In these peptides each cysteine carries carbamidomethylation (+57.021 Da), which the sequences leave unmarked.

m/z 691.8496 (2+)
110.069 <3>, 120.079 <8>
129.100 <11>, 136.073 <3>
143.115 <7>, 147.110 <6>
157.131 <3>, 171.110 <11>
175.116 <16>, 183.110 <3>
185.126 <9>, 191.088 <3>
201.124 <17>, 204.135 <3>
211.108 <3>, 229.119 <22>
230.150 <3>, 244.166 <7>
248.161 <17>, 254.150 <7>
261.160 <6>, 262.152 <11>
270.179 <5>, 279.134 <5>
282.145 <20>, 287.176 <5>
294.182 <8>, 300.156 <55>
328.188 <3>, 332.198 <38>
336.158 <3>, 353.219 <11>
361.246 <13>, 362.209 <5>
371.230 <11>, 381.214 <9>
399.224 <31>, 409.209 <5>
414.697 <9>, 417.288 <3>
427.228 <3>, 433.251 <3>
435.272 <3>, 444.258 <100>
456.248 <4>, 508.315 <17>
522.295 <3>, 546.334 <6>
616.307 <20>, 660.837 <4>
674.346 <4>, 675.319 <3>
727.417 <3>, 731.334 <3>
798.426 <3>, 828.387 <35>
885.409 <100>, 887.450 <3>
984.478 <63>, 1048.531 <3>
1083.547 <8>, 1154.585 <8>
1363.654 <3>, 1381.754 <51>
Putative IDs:
1. EVAVVGPDGDPATR (99%)
Mods: none; Chemical formula: C58H95N17O22; Calculated monoisotopic mass: 1381.6838 Da; Cleavages seen: 8 of 13; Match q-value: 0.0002; Residues the ladder does not order: E1-V2, G9-D10, P11-R14
Annotated peaks:
110.069 <3> [?], 120.079 <8> [?]
129.100 <11> [?], 136.073 <3> [?]
143.115 <7> [?], 147.110 <6> [?]
157.131 <3> [?], 171.110 <11> [?]
175.116 <16> [?], 183.110 <3> [?]
185.126 <9> [?], 191.088 <3> [?]
201.124 <17> [a2], 204.135 <3> [?]
211.108 <3> [b2-H2O], 229.119 <22> [b2]
230.150 <3> [?], 244.166 <7> [?]
248.161 <17> [?], 254.150 <7> [internal VGP]
261.160 <6> [?], 262.152 <11> [?]
270.179 <5> [?], 279.134 <5> [?]
282.145 <20> [b3-H2O], 287.176 <5> [?]
294.182 <8> [?], 300.156 <55> [b3]
328.188 <3> [?], 332.198 <38> [?]
336.158 <3> [?], 353.219 <11> [internal VVGP]
361.246 <13> [?], 362.209 <5> [?]
371.230 <11> [a4], 381.214 <9> [b4-H2O]
399.224 <31> [b4], 409.209 <5> [?]
414.697 <9> [y8^2], 417.288 <3> [?]
427.228 <3> [y4-NH3], 433.251 <3> [?]
435.272 <3> [?], 444.258 <100> [y4]
456.248 <4> [?], 508.315 <17> [?]
522.295 <3> [?], 546.334 <6> [?]
616.307 <20> [y6], 660.837 <4> [?]
674.346 <4> [?], 675.319 <3> [?]
727.417 <3> [?], 731.334 <3> [y7]
798.426 <3> [?], 828.387 <35> [y8]
885.409 <100> [y9], 887.450 <3> [?]
984.478 <63> [y10], 1048.531 <3> [?]
1083.547 <8> [y11], 1154.585 <8> [y12]
1363.654 <3> [?], 1381.754 <51> [?]

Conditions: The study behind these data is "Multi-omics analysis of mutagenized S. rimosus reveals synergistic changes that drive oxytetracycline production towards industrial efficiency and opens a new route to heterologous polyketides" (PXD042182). Species: Streptomyces rimosus subsp. rimosus. Conditions of this sample: material: cells. Digest: trypsin. Spectra from Q Exactive HF. Multiply charged fragments may be listed at their singly charged m/z, since the data were charge-deconvoluted.